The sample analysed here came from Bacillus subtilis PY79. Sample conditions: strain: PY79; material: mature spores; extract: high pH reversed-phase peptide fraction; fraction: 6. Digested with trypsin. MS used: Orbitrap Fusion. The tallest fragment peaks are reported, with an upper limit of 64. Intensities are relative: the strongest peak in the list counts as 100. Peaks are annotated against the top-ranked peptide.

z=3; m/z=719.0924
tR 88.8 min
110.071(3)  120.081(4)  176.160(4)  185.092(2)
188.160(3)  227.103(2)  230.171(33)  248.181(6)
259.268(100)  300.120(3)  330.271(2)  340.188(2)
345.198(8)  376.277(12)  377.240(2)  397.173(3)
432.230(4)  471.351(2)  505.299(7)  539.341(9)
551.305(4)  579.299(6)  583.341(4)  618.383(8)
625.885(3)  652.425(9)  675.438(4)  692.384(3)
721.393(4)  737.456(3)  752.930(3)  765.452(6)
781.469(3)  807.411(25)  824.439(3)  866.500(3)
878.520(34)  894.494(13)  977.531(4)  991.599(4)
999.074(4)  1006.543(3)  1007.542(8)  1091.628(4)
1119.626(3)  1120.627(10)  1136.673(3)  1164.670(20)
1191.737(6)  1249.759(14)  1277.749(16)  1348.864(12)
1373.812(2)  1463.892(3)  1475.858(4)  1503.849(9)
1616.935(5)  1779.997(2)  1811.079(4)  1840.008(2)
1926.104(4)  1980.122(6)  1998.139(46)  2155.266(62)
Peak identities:
y_1 +K[TMT6plex]: 376.277
y_2 +Y: 539.341
y_3 +L: 652.425
y_4 +E: 781.469
y_5 +P: 878.520
y_6 +L: 991.599
y_7 +K[TMT6plex]: 1348.864
y_8 +D: 1463.892
y_11 +SFL: 1811.079
b_1 +[TMT6plex]-D: 345.198
b_2 +S: 432.230
b_3 +F: 579.299
b_4 +L: 692.384
b_5 +D: 807.411
b_6 +K[TMT6plex]: 1164.670
b_7 +L: 1277.749
b_9 +PE: 1503.849
b_10 +L: 1616.935
b_11 +Y: 1779.997
a_3: 551.305
a_6: 1136.673
a_7: 1249.759
a_9: 1475.858
precursor: 2155.266
int(LPE): 340.188
F immonium: 120.081
cleaved tag: 230.171
Peptide candidates:
1) [TMT6plex]-DSFLDK[TMT6plex]LPELYK[TMT6plex] (99%)
Modifications: a TMT 6/10/11-plex tag on the N-terminus, a TMT 6/10/11-plex tag on K6 and a TMT 6/10/11-plex tag on K12 | Error: +0.4 ppm | Matched intensity: 52% | Cleavages seen: 11 of 11